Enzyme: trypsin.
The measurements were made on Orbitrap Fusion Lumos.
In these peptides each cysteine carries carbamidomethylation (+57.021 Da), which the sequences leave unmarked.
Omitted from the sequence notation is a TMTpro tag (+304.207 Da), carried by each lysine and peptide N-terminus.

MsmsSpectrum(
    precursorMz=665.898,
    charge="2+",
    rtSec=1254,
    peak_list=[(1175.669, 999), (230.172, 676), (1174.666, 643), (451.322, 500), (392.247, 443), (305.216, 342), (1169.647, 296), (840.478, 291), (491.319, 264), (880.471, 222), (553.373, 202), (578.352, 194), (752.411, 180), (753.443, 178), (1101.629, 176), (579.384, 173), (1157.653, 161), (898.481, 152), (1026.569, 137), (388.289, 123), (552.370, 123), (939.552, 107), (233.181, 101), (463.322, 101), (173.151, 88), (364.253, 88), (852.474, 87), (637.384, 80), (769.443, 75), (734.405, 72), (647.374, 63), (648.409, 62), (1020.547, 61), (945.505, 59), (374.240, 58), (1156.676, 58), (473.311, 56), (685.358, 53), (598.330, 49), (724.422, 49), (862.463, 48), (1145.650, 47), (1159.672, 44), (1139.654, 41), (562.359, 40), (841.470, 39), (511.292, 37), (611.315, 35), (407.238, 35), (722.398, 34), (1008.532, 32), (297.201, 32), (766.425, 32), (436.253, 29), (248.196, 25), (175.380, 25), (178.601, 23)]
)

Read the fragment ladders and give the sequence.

With m/z 665.898 and charge 2+, the precursor has a neutral mass of 1329.781 Da.

y series, reading in from the C-terminus, initial value water plus a proton (19.018):
y1 451.322: +432.304 = K(+304.21)
y2 579.384: +128.062 = Q
y4 753.443: +174.059 = possibly S + S
y5 840.478: +87.035 = S
y6 939.552: +99.074 = V
Mass difference, last y ion to MH+: 391.24 = S with the terminal +304.21

The b ions, taken from the N-terminus, build up from a proton (1.007):
b1 392.247: +391.240 = S with the terminal +304.21
b2 491.319: +99.072 = V
b3 578.352: +87.033 = S
b5 752.411: +174.059 = possibly S + S
b6 880.471: +128.060 = Q
From: last b ion; to: whole peptide (MH+ - H2O); difference: 432.31 = K(+304.21)

These singly charged ions give only part of the sequence: SVS{174.059}QK.

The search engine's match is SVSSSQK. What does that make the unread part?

174.059: SS, 174.064 by calculation
Its calculated mass is 1329.775 Da, and the precursor gives 1329.781.

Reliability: high
What each peak is:
305.216 whole tag
364.253 a(1)
392.247 b(1)
451.322 y(1)
463.322 a(2)
473.311 b(2)-H2O
491.319 b(2)
562.359 y(2)-NH3
578.352 b(3)
579.384 y(2)
647.374 b(4)-H2O
648.409 y(3)-H2O
724.422 a(5)
734.405 b(5)-H2O
752.411 b(5)
753.443 y(4)
840.478 y(5)
852.474 a(6)
862.463 b(6)-H2O
880.471 b(6)
939.552 y(6)